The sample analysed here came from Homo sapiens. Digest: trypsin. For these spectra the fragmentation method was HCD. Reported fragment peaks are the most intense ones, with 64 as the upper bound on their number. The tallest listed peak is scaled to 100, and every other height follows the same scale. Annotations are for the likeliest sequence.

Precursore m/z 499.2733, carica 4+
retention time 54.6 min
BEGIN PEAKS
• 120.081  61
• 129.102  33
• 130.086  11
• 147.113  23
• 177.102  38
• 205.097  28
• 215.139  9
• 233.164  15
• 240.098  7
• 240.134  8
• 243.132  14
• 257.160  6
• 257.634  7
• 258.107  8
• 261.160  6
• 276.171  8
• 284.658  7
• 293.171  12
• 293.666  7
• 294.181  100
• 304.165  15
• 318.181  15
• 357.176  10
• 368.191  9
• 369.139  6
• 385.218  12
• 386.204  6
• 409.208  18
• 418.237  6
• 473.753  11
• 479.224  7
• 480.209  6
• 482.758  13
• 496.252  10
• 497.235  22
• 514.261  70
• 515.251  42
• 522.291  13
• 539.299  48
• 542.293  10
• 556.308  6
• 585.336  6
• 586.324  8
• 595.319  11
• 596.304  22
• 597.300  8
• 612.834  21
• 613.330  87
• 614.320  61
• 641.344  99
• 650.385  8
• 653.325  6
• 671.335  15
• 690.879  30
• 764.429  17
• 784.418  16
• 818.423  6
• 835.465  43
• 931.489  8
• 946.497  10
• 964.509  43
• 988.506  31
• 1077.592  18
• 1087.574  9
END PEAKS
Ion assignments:
147.113  y1 +K
294.181  y2 +F
409.208  y3 +D
522.291  y4 +I
650.385  y5 +K
764.429  y6 +N
835.465  y7 +A
418.237  y7²⁺
964.509  y8 +E
482.758  y8²⁺
1077.592  y9 +L
539.299  y9²⁺
612.834  y10²⁺ +F
641.344  y11²⁺ +G
690.879  y12²⁺ +V
257.160  b2 +KQ
385.218  b3 +Q
514.261  b4 +E
257.634  b4²⁺
613.330  b5 +V
129.102  y1-H2O
130.086  y1-NH3
276.171  y2-H2O
946.497  y8-H2O
473.753  y8-H2O²⁺
240.134  b2-NH3
120.081  b2-H2O²⁺
368.191  b3-NH3
496.252  b4-H2O
497.235  b4-NH3
595.319  b5-H2O
596.304  b5-NH3
585.336  a5
177.102  internal-GF-CO
205.097  internal-GF
215.139  internal-LE-CO
233.164  internal-FL-CO
240.098  internal-QE-H2O
243.132  internal-LE
258.107  internal-QE
261.160  internal-FL
304.165  internal-VGF
318.181  internal-GFL
357.176  internal-QEV
Peptide matches:
#1 KQQEVVGFLEANKIDFK as its M+1 isotope, probable
Chemical formula: C91H145N23O27; Calculated monoisotopic mass: 1992.0680 Da; Explained intensity: 80%; Neutral mass: 1993.064 Da (M+1 peak)